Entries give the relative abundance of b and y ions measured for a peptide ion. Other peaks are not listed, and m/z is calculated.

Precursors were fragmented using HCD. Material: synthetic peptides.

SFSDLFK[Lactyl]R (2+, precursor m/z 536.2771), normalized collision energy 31
pic 175.119 intensité 261 = y1 / pic 235.108 intensité 373 = b2 / pic 318.197 intensité 19 = y4++ / pic 322.140 intensité 66 = b3 / pic 375.235 intensité 100 = y2 / pic 375.711 intensité 1 = y5++
pic 419.227 intensité 2 = y6++ / pic 437.167 intensité 44 = b4 / pic 449.221 intensité 3 = b7++ / pic 492.761 intensité 9 = y7++ / pic 522.303 intensité 296 = y3 / pic 550.251 intensité 3 = b5
pic 635.388 intensité 324 = y4 / pic 750.414 intensité 227 = y5 / pic 837.446 intensité 999 = y6 / pic 984.515 intensité 11 = y7

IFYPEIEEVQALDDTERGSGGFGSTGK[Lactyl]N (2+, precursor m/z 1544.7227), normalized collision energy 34
pic 261.160 intensité 999 = b2 / pic 333.177 intensité 290 = y2 / pic 424.223 intensité 289 = b3 / pic 650.318 intensité 339 = b5 / pic 1120.556 intensité 251 = b9 / pic 1426.656 intensité 262 = y14

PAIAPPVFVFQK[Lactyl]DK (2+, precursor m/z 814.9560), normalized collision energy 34
pic 147.113 intensité 224 = y1 / pic 169.097 intensité 999 = b2 / pic 262.140 intensité 63 = y2 / pic 282.181 intensité 610 = b3 / pic 353.218 intensité 223 = b4 / pic 450.271 intensité 62 = b5
pic 737.383 intensité 98 = y5 / pic 836.451 intensité 56 = y6 / pic 983.520 intensité 56 = y7 / pic 1276.694 intensité 101 = y10

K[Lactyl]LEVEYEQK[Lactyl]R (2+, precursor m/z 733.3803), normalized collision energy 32
pic 175.119 intensité 999 = y1 / pic 314.207 intensité 189 = b2 / pic 375.235 intensité 58 = y2 / pic 443.250 intensité 275 = b3 / pic 503.294 intensité 223 = y3 / pic 632.336 intensité 259 = y4
pic 795.400 intensité 101 = y5 / pic 834.424 intensité 74 = b6 / pic 924.442 intensité 357 = y6 / pic 1023.511 intensité 77 = y7 / pic 1152.553 intensité 220 = y8 / pic 1265.637 intensité 52 = y9